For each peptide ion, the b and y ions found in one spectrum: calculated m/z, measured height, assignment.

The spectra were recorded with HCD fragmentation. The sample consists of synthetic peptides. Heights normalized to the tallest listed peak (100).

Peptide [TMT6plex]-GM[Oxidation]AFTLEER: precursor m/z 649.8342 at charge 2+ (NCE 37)
175.119	90 y(1)
287.192	14 b(1)
304.162	100 y(2)
433.204	3 y(3)
434.227	5 b(2)
505.264	9 b(3)
546.288	16 y(4)
647.336	11 y(5)
652.333	8 b(4)
753.380	15 b(5)
794.404	14 y(6)
865.441	38 y(7)
866.464	16 b(6)
995.507	7 b(7)
1124.550	2 b(8)

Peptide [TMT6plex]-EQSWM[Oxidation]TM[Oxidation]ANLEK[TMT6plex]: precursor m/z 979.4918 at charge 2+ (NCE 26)
359.213	50 b(1)
376.276	100 y(1)
487.271	40 b(2)
505.318	40 y(2)
574.303	30 b(3)
618.402	20 y(3)
760.383	40 b(4)
803.482	30 y(5)
907.418	30 b(5)
950.518	20 y(6)
1008.466	20 b(6)
1051.566	20 y(7)
1155.501	10 b(7)
1198.601	10 y(8)
1471.712	20 y(10)
1582.708	20 b(11)

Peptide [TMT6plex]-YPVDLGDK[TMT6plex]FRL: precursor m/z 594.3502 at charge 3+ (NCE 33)
393.234	28 b(1)
396.768	28 y(4)++
454.282	2 y(5)++
482.793	15 y(6)++
539.335	100 y(7)++
589.355	6 b(3)
673.890	4 b(8)++
694.909	17 y(10)++
704.382	51 b(4)
817.466	2 b(5)
989.514	6 b(7)

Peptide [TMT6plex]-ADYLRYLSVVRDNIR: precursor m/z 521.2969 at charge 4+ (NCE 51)
175.119	52 y(1)
288.203	7 y(2)
301.207	15 b(1)
337.191	1 y(5)++
386.725	1 y(6)++
402.246	29 y(3)
412.235	1 y(10)+++
416.234	100 b(2)
424.745	25 b(5)++
436.259	2 y(7)++
479.775	4 y(8)++
506.277	6 b(6)++
517.273	11 y(4)
536.317	3 y(9)++
556.318	3 y(13)+++
560.981	2 b(12)+++
562.819	4 b(7)++
579.298	23 b(3)
606.335	7 b(8)++
617.849	4 y(10)++
655.869	2 b(9)++
692.382	5 b(4)
705.403	1 b(10)++

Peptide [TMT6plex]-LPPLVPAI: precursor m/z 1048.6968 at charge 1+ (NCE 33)
300.192	16 y(3)
343.254	82 b(1)
399.260	5 y(4)
440.307	17 b(2)
537.360	1 b(3)
609.397	2 y(6)
650.444	52 b(4)
706.450	100 y(7)
749.512	68 b(5)
917.602	2 b(7)

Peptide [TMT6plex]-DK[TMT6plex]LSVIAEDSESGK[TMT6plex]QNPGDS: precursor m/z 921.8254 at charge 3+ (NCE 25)
345.197	6 b(1)
375.151	100 y(4)
489.194	18 y(5)
501.323	18 b(5)++
557.865	41 b(6)++
559.786	6 y(9)++
593.384	24 b(7)++
617.253	6 y(6)
657.905	29 b(8)++
715.419	53 b(9)++
758.935	18 b(10)++
823.456	41 b(11)++
866.972	24 b(12)++
895.483	6 b(13)++
1031.532	12 y(8)
1074.112	18 b(14)++
1118.564	12 y(9)
1138.141	24 b(15)++
1195.162	76 b(16)++
1334.639	6 y(11)

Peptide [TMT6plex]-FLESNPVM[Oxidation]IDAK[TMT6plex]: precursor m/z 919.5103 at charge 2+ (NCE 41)
376.276	30 y(1)
377.239	85 b(1)
447.313	100 y(2)
490.323	44 b(2)
562.340	24 y(3)
619.365	58 b(3)
675.424	14 y(4)
706.397	32 b(4)
820.440	55 b(5)
822.459	5 y(5)
917.493	10 b(6)
1016.561	9 b(7)
1018.580	2 y(7)

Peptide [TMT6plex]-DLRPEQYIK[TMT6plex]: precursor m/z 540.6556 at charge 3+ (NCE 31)
245.184	1 y(2)++
307.695	16 b(3)++
345.197	43 b(1)
356.221	2 b(4)++
376.276	28 y(1)
420.742	23 b(5)++
458.281	4 b(2)
484.772	7 b(6)++
489.360	24 y(2)
503.792	7 y(6)++
566.303	6 b(7)++
581.843	2 y(7)++
614.382	3 b(3)
622.845	8 b(8)++
638.385	100 y(8)++
652.423	20 y(3)
780.482	14 y(4)
840.478	2 b(5)
909.524	1 y(5)
1006.577	14 y(6)
1131.600	2 b(7)
1244.684	2 b(8)

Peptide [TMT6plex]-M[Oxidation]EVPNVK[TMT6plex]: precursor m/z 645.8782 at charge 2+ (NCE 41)
343.724	3 y(4)++
376.276	46 y(1)
377.206	7 b(1)
475.344	18 y(2)
506.248	18 b(2)
589.387	10 y(3)
605.317	6 b(3)
686.440	100 y(4)
785.508	10 y(5)
914.551	5 y(6)